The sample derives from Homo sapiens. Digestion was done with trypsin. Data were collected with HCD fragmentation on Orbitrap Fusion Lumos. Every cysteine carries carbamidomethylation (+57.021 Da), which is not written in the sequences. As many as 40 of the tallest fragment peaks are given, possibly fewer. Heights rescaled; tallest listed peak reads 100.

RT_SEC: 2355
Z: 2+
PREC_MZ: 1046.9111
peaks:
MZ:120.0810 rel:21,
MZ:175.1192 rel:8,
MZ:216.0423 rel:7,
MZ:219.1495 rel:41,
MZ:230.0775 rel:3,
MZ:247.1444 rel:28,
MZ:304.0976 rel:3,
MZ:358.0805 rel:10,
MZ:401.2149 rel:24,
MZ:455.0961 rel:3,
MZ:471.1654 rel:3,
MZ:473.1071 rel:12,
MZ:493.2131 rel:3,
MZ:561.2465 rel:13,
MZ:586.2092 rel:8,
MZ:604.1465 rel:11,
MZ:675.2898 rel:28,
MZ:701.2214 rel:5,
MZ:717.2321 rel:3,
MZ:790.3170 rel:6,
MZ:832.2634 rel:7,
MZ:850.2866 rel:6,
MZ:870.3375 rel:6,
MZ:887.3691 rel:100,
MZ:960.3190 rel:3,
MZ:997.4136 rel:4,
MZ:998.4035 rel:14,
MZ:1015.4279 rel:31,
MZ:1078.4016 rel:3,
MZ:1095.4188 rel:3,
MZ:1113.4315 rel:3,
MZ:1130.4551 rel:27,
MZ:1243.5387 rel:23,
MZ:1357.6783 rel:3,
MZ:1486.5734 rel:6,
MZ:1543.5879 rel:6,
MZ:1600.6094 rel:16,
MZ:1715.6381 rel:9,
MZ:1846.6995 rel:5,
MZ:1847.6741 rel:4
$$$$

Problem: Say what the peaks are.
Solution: {"F immonium": 120.0810, "y1": 175.1192, "Y(ph) immonium": 216.0423, "a2": 219.1495, "int DN": 230.0775, "b2": 247.1444, "int MDG": 304.0976, "int GGY(ph)": 358.0805, "y3": 401.2149, "int GGY(ph)L": 471.1654, "int DGGY(ph)": 473.1071, "b4": 493.2131, "y4": 561.2465, "y5": 675.2898, "y6": 790.3170, "b7": 850.2866, "y7-NH3": 870.3375, "y7": 887.3691, "y8-H2O": 997.4136, "y8-NH3": 998.4035, "y8": 1015.4279, "b9": 1078.4016, "y9-NH3": 1113.4315, "y9": 1130.4551, "y10": 1243.5387, "y11": 1486.5734, "y12": 1543.5879, "y13": 1600.6094, "y14": 1715.6381}

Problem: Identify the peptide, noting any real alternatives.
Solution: FVMDGGY(ph)LDQPDNCPER
Conf.: 0.99

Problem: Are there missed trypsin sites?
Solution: No site was missed.

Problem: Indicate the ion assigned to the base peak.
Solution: m/z 887.3691 is assigned as y7, that is, the last 7 residues (PDNCPER), charge 1+.

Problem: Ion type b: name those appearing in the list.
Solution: b2, b4, b7 and b9.

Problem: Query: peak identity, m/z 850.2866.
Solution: The ion b7 accounts for m/z 850.2866: the first 7 residues (FVMDGGY), charge 1+.